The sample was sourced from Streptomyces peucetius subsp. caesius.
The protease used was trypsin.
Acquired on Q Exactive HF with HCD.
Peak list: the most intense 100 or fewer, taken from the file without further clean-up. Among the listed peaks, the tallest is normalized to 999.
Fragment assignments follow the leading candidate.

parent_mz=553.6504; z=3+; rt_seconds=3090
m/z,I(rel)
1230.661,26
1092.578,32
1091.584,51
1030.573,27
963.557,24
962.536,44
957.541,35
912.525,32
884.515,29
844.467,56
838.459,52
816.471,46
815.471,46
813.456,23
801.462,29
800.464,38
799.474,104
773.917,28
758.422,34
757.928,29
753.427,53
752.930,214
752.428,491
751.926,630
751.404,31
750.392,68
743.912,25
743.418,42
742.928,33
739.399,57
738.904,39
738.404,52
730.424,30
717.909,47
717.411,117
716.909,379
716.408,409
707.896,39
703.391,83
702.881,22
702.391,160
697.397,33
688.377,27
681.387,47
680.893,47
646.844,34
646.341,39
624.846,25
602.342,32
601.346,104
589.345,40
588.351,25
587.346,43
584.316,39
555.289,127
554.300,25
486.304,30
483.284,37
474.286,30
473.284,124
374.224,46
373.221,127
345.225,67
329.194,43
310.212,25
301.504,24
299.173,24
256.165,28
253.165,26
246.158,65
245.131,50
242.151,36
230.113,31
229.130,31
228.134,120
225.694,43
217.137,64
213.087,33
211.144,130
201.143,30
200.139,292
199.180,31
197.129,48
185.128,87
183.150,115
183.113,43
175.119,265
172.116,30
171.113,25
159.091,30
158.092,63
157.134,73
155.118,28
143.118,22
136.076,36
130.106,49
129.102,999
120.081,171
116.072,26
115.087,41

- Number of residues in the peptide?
  Number of residues: 14.

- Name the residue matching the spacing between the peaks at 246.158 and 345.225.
  Between the peaks lies a gap of 99.067, matching valine (V), for which the residue mass is 99.068.

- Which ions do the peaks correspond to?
  imm(F) = 120.08; a1+ = 129.10; a1+ 13C = 130.11; internal-VA-CO = 143.12; internal-AL-CO = 157.13; y1-NH3+ = 158.09; internal-VA = 171.11; y1+ = 175.12; internal-AL = 185.13; a2+ = 200.14; a2+ 13C = 201.14; b2+ = 228.13; y2-NH3+ = 229.13; internal-TQ = 230.11; y2+ = 246.16; internal-AAL = 256.17; b3+ = 299.17; y3+ = 345.23; y4+ = 473.28; y4+ 13C = 474.29; y5-NH3+ = 584.32; y5+ = 601.35; y11++ = 680.89; b6+ = 697.40; y6+ = 702.39; y6+ 13C = 703.39; y12-NH3++ = 707.90; y12++ = 716.41; y12++ 13C = 716.91; y12++ 13C2 = 717.41; y12++ 13C3 = 717.91; b13++ = 742.93; y13-NH3++ = 743.42; y13++ = 751.93; y13++ 13C = 752.43; y13++ 13C2 = 752.93; y13++ 13C3 = 753.43; y7+ = 815.47; a7+ = 816.47; b7+ = 844.47; b8+ = 957.54; y8+ = 962.54; y9+ = 1091.58; y10-NH3+ = 1230.66

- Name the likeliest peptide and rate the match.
  (+57.02)-VAALREFLTQQVAR
Reliability: 90%

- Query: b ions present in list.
  b2, b3, b6, b7, b8 and b13.

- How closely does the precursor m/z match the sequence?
  The m/z calculates to 553.6494, so the error is +1.8 ppm.

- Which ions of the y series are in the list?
  y1, y2, y3, y4, y5, y6, y7, y8, y9, y11, y12 and y13.